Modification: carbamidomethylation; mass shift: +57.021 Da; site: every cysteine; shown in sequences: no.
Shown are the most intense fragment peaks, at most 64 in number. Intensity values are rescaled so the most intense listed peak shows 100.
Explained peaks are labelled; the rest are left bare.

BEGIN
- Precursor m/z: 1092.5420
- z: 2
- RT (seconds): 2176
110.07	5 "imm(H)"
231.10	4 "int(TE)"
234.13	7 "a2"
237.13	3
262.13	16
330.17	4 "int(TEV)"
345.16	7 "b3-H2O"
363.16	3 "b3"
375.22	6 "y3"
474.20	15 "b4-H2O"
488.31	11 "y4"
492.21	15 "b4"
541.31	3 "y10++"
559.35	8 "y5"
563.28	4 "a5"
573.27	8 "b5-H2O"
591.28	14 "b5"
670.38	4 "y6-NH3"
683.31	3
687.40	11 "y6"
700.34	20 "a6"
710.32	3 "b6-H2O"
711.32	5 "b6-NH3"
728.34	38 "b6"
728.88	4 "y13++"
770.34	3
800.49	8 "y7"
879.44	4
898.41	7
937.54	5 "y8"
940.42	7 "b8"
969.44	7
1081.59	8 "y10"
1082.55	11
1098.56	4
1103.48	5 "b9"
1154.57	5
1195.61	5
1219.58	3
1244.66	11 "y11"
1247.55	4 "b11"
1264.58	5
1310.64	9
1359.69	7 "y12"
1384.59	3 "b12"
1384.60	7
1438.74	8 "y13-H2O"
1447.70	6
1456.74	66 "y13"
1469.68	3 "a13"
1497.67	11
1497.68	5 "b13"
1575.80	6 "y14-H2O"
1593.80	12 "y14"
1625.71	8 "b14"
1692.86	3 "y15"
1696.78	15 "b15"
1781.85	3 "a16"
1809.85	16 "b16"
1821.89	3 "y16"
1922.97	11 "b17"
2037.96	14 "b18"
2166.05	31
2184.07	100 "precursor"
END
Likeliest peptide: NFTEVHPDYGSHIQALLDK (0.99)
Modifications: none
Molecular formula: C98H146N26O31
Calculated monoisotopic mass: 2183.0647 Da
Precursor mass error: +2.2 ppm
Backbone bonds with an ion: 15 of 18
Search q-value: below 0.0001
Order taken from the database: N1-T3, G10-S11

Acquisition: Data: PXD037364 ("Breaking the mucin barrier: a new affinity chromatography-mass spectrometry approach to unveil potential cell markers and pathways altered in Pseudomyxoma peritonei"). Species in the dataset: Homo sapiens and Trypanosoma cruzi cruzi. Proteolysis was carried out with trypsin. Instrument of acquisition: TripleTOF 6600.